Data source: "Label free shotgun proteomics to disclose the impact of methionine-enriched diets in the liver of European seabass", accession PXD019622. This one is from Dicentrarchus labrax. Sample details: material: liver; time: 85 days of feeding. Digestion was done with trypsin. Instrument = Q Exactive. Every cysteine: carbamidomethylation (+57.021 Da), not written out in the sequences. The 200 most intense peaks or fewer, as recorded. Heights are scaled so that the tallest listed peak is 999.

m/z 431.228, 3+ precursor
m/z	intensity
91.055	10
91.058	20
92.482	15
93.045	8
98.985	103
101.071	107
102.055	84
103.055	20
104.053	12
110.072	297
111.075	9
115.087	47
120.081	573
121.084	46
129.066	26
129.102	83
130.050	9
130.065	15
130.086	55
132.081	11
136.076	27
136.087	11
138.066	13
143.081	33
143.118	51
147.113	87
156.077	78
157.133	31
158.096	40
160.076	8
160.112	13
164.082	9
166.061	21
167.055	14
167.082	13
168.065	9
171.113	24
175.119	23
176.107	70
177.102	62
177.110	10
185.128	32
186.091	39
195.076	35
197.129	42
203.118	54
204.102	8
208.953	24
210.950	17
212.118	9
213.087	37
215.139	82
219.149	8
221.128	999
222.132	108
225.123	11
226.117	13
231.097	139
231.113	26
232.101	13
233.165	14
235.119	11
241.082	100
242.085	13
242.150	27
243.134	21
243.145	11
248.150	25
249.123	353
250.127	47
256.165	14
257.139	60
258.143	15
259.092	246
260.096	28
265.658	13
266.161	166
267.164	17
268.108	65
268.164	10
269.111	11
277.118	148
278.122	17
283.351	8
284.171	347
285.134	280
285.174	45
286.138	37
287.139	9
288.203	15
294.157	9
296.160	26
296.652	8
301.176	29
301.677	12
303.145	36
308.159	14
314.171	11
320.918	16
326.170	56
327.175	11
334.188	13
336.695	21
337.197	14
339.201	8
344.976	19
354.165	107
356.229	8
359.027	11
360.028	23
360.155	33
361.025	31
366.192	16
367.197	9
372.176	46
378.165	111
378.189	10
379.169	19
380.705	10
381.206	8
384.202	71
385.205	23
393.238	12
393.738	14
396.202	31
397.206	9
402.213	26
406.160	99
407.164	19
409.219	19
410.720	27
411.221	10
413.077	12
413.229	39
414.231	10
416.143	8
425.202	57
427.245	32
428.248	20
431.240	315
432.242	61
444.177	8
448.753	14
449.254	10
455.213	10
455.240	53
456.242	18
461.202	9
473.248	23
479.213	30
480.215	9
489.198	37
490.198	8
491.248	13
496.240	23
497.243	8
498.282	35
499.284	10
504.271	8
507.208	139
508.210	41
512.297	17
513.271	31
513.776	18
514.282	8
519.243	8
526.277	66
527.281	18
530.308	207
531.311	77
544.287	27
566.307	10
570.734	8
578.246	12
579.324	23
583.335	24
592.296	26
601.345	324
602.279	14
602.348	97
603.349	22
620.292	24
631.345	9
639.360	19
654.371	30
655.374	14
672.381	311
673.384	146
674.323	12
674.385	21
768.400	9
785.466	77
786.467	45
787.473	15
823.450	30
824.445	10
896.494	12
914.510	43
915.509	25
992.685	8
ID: TFEEIAAVFHK
Probability: 0.99
PTMs: none | Share of listed intensity explained: 74% | Backbone bonds with an ion: 8 of 10 | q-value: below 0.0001
Fragment assignments: imm(E) = 102.055, imm(H) = 110.072, imm(H) M+1 = 111.075, int AA-CO = 115.087, imm(F) = 120.081, imm(F) M+1 = 121.084, y1-H2O = 129.102, y1-NH3 = 130.086, int AA = 143.081, int AV-CO = 143.118, y1 = 147.113, int IA-CO = 157.133, int AV = 171.113, int IA = 185.128, int EI-CO = 215.139, a2 = 221.128, a2 M+1 = 222.132, int EI-H2O = 225.123, int EE-CO = 231.097, b2-H2O = 231.113, int EE-CO M+1 = 232.101, int EE-H2O = 241.082, int EE-H2O M+1 = 242.085, int AAV = 242.150, int EI = 243.134, b2 = 249.123, b2 M+1 = 250.127, int IAA = 256.165, int FH-CO = 257.139, int FH-CO M+1 = 258.143, int EE = 259.092, int EE M+1 = 260.096, y4(2+) = 265.658, y2-H2O = 266.161, y2-H2O M+1 = 267.164, int FE = 277.118, int FE M+1 = 278.122, y2 = 284.171, int FH = 285.134, y2 M+1 = 285.174, int FH M+1 = 286.138, int FH M+2 = 287.139, int EIA-H2O = 296.160, y5(2+) = 301.176, y5(2+) M+1 = 301.677, int EIA = 314.171, y6(2+) = 336.695, y6(2+) M+1 = 337.197, int EEI-H2O = 354.165, b3-H2O = 360.155, int EEI = 372.176, b3 = 378.165, b3 M+1 = 379.169, int VFH = 384.202, int EIAA = 385.205, y7(2+) = 393.238, int FEE = 406.160, int FEE M+1 = 407.164, y3-H2O = 413.229, y3-H2O M+1 = 414.231, y8-H2O(2+) = 448.753, y8-H2O(2+) M+1 = 449.254, int AVFH = 455.240, int AVFH M+1 = 456.242, a4 = 479.213, a4 M+1 = 480.215, b4-H2O = 489.198, b4-H2O M+1 = 490.198, b4 = 507.208, b4 M+1 = 508.210, y4-H2O = 512.297, y9-H2O(2+) = 513.271, y9-H2O(2+) M+1 = 513.776, y9-H2O(2+) M+2 = 514.282, int FEEI = 519.243, y4 = 530.308, y4 M+1 = 531.311, a5 = 592.296, y5 = 601.345, b5-H2O = 602.279, y5 M+1 = 602.348, y5 M+2 = 603.349, b5 = 620.292, y6 = 672.381, y6 M+1 = 673.384, y6 M+2 = 674.385, y7 = 785.466, y7 M+1 = 786.467, y7 M+2 = 787.473, y8-H2O = 896.494, y8 = 914.510, y8 M+1 = 915.509